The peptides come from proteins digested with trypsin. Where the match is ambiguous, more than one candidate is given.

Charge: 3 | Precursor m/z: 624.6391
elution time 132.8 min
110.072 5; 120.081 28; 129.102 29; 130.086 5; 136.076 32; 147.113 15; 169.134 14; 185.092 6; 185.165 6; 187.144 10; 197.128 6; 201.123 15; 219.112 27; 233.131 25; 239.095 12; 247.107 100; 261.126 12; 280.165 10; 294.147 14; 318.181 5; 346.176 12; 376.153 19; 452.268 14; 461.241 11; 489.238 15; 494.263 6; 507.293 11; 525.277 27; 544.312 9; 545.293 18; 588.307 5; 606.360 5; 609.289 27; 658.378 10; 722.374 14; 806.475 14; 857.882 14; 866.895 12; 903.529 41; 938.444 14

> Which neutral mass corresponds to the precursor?
Evaluating 3 × (m/z − 1.00728) gives 1870.895 Da.

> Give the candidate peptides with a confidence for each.
  M(ox)IDIVSATSDTIDSLM(ox)K, confident

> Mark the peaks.
129.10  y1-H2O
130.09  y1-NH3
147.11  y1
197.13  b2-CH4SO
233.13  a2
261.13  b2
294.15  y2
376.15  b3
461.24  a4
489.24  b4
494.26  y4
545.29  y5-CH4SO
588.31  b5
609.29  y5
658.38  y6-CH4SO
722.37  y6
938.44  y8

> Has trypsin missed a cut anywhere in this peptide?
Count: 0.

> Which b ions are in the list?
b2, b3, b4 and b5.

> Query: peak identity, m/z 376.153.
mz=376.153; ion=b3; description=the first 3 residues (MID), charge 1+